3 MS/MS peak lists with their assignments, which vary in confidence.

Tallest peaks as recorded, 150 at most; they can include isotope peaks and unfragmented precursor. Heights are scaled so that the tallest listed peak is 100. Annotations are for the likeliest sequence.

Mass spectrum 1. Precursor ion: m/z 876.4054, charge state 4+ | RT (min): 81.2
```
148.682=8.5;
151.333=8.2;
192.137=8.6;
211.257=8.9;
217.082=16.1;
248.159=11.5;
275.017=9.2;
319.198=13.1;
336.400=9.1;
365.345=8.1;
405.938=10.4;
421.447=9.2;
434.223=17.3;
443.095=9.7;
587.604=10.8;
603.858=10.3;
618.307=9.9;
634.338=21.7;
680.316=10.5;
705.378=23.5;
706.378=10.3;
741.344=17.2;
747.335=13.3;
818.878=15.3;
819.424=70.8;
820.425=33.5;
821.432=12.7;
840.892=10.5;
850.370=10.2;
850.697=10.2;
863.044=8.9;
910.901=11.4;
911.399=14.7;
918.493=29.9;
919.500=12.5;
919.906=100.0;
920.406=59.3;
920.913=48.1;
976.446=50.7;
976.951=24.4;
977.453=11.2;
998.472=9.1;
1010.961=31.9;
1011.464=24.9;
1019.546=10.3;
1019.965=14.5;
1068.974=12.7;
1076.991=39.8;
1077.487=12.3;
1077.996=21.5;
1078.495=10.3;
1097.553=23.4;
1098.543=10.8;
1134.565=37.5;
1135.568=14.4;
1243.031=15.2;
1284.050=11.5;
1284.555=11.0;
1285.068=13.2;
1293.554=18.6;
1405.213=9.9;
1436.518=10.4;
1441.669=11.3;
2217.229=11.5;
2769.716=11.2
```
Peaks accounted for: none
Ranking: no reliable match

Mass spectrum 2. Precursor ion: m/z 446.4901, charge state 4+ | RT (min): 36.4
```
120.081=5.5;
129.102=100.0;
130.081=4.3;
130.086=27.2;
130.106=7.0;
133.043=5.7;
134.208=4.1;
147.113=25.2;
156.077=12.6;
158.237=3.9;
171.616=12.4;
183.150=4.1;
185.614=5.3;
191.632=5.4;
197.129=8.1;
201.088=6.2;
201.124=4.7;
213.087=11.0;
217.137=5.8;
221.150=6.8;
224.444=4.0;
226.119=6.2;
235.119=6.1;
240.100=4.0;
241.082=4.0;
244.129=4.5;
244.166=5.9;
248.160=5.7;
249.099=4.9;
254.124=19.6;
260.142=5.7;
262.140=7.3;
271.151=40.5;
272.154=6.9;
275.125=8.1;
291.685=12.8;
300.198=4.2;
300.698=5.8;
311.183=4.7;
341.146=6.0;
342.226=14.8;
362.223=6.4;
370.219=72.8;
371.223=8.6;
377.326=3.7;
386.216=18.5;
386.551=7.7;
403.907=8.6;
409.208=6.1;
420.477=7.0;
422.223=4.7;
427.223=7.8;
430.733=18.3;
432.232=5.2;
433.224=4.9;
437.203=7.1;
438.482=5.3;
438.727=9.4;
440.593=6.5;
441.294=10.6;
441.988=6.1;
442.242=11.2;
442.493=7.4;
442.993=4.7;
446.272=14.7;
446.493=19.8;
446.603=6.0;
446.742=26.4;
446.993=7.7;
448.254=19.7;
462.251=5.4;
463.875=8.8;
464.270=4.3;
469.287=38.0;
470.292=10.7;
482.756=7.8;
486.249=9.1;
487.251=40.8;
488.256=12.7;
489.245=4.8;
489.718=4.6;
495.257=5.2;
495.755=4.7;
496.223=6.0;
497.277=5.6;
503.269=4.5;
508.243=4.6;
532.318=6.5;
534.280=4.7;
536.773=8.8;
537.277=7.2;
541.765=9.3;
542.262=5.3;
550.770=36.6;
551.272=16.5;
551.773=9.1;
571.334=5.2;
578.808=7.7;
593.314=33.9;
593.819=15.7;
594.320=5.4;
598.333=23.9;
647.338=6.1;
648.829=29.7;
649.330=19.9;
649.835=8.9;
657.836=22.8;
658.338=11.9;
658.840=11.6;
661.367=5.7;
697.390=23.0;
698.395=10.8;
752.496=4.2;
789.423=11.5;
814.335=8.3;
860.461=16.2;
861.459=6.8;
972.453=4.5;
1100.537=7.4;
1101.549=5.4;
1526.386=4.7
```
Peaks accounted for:
- 129.102: y1-H2O
- 370.219: b3
- 271.151: b2
- 469.287: b4
- 593.314: y10 2+
- 648.829: y11-H2O 2+
- 130.086: y1-NH3
- 446.742: parent 4+ isotope
- 147.113: y1
- 598.333: b5
- 657.836: y11 2+
- 649.330: y11-H2O 2+ isotope
- 446.493: parent 4+
- 254.124: b2-NH3
- 386.216: int. RQT
- 430.733: y7 2+
- 860.461: y7
- 593.819: y10 2+ isotope
- 342.226: a3
- 658.338: y11 2+ isotope
- 658.840: y11 2+ 2nd isotope
- 789.423: y6
- 442.242: parent-H2O 4+ isotope
- 213.087: int. T(-h2o)E
- 470.292: b4 isotope
- 441.294: a4
- 486.249: y8-H2O 2+
- 649.835: y11-H2O 2+ 2nd isotope
- 536.773: y9 2+
- 371.223: b3 isotope
- 197.129: int. LT(-h2o)
- 446.993: parent 4+ 2nd isotope
- 442.493: parent-H2O 4+ 2nd isotope
- 537.277: y9 2+ isotope
- 130.106: y1-H2O isotope
- 272.154: b2 isotope
- 861.459: y7 isotope
- 532.318: y4
- 201.088: int. EA
- 441.988: parent-H2O 4+
- 661.367: y5
- 248.160: y2
- 462.251: b8 2+
- 594.320: y10 2+ 2nd isotope
- 185.614: b3 2+
- 495.257: y8 2+
- 495.755: y8 2+ isotope
- 422.223: y7-NH3 2+
Ranking:
1) NRVVELT(-h2o)EAQERQTK	50%
2) NRVVELTE(-h2o)AQERQTK	40%

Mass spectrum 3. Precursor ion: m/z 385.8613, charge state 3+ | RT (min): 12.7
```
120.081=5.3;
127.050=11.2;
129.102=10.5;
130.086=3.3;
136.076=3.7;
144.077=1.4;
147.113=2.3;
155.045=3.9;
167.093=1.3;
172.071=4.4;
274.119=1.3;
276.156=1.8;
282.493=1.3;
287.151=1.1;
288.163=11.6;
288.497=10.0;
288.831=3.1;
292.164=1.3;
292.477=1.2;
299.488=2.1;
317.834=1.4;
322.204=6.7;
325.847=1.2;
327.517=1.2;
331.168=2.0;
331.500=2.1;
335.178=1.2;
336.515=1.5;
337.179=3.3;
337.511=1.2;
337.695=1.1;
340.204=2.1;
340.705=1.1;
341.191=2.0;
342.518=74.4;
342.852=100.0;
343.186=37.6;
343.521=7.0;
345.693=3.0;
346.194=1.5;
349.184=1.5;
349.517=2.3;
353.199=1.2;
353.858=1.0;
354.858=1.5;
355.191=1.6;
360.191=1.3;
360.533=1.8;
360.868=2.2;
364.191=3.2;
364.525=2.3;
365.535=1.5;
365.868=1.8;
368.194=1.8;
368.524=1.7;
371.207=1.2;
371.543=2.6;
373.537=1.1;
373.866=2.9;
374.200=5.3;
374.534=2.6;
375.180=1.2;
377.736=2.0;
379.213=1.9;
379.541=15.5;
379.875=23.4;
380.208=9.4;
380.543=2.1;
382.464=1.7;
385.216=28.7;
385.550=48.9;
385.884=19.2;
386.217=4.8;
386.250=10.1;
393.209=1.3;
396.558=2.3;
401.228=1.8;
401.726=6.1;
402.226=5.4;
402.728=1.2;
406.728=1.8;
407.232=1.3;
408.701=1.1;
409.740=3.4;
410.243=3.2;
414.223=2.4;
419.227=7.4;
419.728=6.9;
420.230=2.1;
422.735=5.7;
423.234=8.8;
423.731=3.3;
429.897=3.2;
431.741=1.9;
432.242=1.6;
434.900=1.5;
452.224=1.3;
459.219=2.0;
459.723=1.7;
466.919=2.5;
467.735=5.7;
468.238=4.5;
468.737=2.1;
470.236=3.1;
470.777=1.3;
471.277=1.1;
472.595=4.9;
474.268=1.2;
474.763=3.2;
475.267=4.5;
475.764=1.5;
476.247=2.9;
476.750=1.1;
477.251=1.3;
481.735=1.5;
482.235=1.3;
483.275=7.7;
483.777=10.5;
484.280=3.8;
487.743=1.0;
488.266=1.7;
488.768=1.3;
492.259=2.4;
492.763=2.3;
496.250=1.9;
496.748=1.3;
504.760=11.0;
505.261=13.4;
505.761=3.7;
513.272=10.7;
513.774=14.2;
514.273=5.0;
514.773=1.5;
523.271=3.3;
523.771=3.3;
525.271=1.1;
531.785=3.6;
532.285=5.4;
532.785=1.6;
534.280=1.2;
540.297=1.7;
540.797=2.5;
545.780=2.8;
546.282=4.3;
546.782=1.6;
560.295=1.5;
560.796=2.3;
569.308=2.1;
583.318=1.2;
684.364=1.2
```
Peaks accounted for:
- 129.102: y1-H2O
- 130.086: y1-NH3
- 470.236: y3
- 147.113: y1
- 341.191: y2
- 393.209: y6 2+
- 292.164: y4 2+
- 452.224: y3-H2O
- 583.318: y4
- 684.364: y5
Ranking:
1) NQQTTIEH(cam)K	25%

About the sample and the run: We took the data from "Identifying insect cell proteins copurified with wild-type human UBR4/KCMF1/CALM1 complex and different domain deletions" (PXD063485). The sample material stems from Trichoplusia ni. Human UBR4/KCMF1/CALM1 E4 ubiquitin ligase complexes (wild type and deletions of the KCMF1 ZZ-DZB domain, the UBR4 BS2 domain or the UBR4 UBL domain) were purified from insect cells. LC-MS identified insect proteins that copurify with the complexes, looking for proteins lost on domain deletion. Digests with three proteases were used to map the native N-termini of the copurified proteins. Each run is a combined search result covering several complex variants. Sample details: strain: High Five cells; material: purified recombinant human UBR4/KCMF1/CALM1 complex with copurified insect proteins; extract: HisTrap affinity and size-exclusion purification. Peptides were generated by digestion with trypsin. These are HCD spectra acquired on Orbitrap Exploris 480.